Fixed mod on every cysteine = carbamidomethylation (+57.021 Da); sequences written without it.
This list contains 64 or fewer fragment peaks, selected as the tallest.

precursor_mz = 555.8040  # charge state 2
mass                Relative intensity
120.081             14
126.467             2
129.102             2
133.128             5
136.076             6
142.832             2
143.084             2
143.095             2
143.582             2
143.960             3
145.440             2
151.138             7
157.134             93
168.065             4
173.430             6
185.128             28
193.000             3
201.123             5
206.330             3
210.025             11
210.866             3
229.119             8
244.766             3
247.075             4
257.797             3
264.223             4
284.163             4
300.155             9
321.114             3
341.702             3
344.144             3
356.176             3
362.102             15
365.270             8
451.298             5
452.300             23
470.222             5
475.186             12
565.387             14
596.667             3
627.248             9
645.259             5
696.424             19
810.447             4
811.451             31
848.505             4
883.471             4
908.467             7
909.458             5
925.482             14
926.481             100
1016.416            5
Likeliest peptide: ALDDMISTLK[Label:2H(4)]
Certainty: confident
Modifications: a SILAC label on K10 | Elemental formula: C47H79[2H]4N11O17S | Error: -0.5 ppm | Bond coverage: 8 of 9 | Source protein: T-complex protein 1 subunit gamma (CCT3, P49368) | Position in protein: 129-138 | Neutral mass: 1109.593 Da | Residues the ladder does not order: A1-L2
Annotation: 151.138 y1, 264.223 y2, 365.270 y3, 452.300 y4, 565.387 y5, 696.424 y6, 811.451 y7, 926.481 y8, 185.128 b2, 300.155 b3, 133.128 y1-18, 908.467 y8-18, 909.458 y8-17, 157.134 a2, 201.123 internal IS, 229.119 internal LD, 247.075 internal DM, 344.144 internal LDD, 362.102 internal DDM, 475.186 internal LDDM

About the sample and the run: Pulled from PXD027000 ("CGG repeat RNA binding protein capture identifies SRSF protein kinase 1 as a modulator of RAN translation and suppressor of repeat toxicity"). The sample under study is from Homo sapiens. Sample conditions: strain: HEK293T; material: cells; extract: FLAG pull-down of PP7-tagged RNA. Digestion protease: trypsin. These are HCD spectra acquired on Orbitrap Fusion.